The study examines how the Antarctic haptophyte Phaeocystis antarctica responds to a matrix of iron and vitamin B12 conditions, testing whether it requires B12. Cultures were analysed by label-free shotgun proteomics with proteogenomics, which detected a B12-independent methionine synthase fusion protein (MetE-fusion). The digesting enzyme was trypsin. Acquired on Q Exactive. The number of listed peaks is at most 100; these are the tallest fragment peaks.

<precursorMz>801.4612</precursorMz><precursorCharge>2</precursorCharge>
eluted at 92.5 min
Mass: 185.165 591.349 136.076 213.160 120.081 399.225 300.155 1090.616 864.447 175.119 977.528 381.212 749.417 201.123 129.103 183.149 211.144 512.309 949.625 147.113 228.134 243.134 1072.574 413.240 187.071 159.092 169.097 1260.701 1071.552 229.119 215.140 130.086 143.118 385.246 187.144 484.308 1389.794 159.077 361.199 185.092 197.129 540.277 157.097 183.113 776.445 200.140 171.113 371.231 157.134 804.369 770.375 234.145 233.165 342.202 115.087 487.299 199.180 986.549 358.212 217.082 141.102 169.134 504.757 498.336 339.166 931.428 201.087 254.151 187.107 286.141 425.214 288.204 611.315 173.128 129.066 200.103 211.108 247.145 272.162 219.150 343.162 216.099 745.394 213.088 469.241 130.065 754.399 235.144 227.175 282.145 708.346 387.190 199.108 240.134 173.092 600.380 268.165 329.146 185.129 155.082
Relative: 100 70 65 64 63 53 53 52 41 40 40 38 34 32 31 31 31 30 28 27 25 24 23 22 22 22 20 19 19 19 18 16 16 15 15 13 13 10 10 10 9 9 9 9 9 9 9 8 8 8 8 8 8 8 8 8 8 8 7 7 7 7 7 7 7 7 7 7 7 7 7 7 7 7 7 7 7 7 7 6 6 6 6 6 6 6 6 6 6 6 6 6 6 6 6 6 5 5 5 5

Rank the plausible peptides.
VIEGIIIDGTPIFSK
P(correct): 99%
Runners-up: n/a

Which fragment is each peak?
185.165 [a2], 591.349 [y5], 213.160 [b2], 120.081 [Imm-F], 399.225 [b4], 300.155 [IEG internal], 1090.616 [y10], 864.447 [y8], 977.528 [y9], 381.212 [y3], 749.417 [y7], 129.103 [y1-H2O], 512.309 [b5], 147.113 [y1], 413.240 [IEGI internal], 130.086 [y1-NH3], 371.231 [a4], 234.145 [y2], 342.202 [b3], 358.212 [PIF internal], 286.141 [IDG internal], 282.145 [IEG-H2O internal], 387.190 [IDGT internal]

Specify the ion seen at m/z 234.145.
That's y2 at m/z 234.145, in other words the last 2 residues (SK), charge 1+.

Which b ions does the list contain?
b2, b3, b4 and b5.

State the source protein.
Cyclic nucleotide-binding domain-containing protein (PANT1444_LOCUS20188, A0A7S0I3S2), residues 97 to 111.